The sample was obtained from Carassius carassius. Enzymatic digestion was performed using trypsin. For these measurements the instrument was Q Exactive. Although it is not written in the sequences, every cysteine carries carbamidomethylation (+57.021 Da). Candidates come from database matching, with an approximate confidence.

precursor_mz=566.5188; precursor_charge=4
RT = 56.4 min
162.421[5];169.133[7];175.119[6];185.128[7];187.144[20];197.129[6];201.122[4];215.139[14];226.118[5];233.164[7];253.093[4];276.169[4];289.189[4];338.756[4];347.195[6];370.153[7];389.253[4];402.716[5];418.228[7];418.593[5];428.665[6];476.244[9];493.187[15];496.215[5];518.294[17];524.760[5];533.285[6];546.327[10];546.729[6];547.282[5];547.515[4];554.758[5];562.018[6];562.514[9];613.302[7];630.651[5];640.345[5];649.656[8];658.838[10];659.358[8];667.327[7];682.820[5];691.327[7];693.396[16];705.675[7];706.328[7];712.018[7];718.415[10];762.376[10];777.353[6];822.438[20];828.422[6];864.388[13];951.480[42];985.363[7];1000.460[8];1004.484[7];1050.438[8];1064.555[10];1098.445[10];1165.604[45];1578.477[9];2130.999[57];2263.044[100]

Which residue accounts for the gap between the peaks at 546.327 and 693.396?
Gap of 147.069 observed, consistent with residue mass 147.068 for phenylalanine (F).

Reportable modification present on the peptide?
Negative.

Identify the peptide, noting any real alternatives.
MDKDHNDEITLEEFKEAAK [99%]

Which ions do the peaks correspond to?
201.122 = y2-17, 289.189 = y3, 347.195 = y6^2+, 402.716 = y7-18^2+, 418.228 = y4, 428.665 = b7^2+, 476.244 = y8^2+, 493.187 = b8^2+, 496.215 = internal DKDH, 546.327 = y5, 562.018 = precursor-18^4+, 693.396 = y6, 706.328 = b18^3+, 822.438 = y7, 951.480 = y8, 985.363 = b8, 1064.555 = y9, 1098.445 = b9, 1165.604 = y10, 2263.044 = precursor

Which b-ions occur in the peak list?
b7, b8, b9 and b18.

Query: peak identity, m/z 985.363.
m/z 985.363 is b8: the first 8 residues (MDKDHNDE), charge 1+.

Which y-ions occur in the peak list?
y3, y4, y5, y6, y7, y8, y9 and y10.